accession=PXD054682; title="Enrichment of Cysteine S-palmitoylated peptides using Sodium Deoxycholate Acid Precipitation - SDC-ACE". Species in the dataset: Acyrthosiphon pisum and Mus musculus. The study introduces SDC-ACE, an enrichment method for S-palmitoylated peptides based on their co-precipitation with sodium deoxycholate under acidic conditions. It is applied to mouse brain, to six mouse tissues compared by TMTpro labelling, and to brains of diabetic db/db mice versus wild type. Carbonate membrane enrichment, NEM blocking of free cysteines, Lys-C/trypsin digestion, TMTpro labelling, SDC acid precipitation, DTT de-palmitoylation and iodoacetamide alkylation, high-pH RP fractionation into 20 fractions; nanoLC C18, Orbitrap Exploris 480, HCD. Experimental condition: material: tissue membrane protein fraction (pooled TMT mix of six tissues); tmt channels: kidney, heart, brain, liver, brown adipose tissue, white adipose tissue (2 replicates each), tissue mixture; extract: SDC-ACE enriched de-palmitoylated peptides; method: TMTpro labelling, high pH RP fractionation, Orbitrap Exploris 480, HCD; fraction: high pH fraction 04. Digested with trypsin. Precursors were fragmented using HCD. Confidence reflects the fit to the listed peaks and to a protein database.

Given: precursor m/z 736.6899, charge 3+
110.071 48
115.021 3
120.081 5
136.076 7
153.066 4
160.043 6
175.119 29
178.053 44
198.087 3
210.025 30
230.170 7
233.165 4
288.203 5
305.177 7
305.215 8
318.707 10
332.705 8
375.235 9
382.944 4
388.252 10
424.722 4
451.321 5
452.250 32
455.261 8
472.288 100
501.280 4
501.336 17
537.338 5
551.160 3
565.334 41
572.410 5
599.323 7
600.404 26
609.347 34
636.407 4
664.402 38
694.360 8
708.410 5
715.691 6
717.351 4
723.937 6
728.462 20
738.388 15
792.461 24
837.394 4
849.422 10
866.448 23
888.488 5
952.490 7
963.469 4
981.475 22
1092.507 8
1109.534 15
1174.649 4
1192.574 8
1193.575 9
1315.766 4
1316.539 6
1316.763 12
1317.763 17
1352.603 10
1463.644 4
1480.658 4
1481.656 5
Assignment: [+304.2071]-M[+15.9949]LVQC[+57.0215]M[+15.9949]QDQEHPSIR
Est. probability: 99%
PTMs: a TMTpro tag on the N-terminus, oxidation on M1, carbamidomethylation on C5 and oxidation on M6
Calculated monoisotopic mass: 2207.0458 Da
Precursor mass error: +0.9 ppm
Protein match: Importin-5 (Ipo5, Q8BKC5)
Neutral mass: 2207.048 Da
Annotated peaks:
  110.071 immonium H
  175.119 y1
  288.203 y2
  305.177 y5++
  305.215 intact tag
  375.235 y3
  424.722 y7-H2O++
  452.250 b1
  455.261 y4-NH3
  472.288 y4
  501.336 b2-CH4SO
  537.338 a2
  551.160 internal C[+57.0215]M[+15.9949]QD
  565.334 b2
  600.404 b3-CH4SO
  609.347 y5
  636.407 a3
  664.402 b3
  728.462 b4-CH4SO
  738.388 y6
  792.461 b4
  849.422 y7-NH3
  866.448 y7
  888.488 b5-CH4SO
  952.490 b5
  963.469 y8-H2O
  981.475 y8
  1092.507 y9-NH3
  1109.534 y9
  1192.574 y10-CH4SO
  1193.575 y10-CH4SO isotope
  1352.603 y11-CH4SO
  1480.658 y12-CH4SO
  1481.656 y12-CH4SO isotope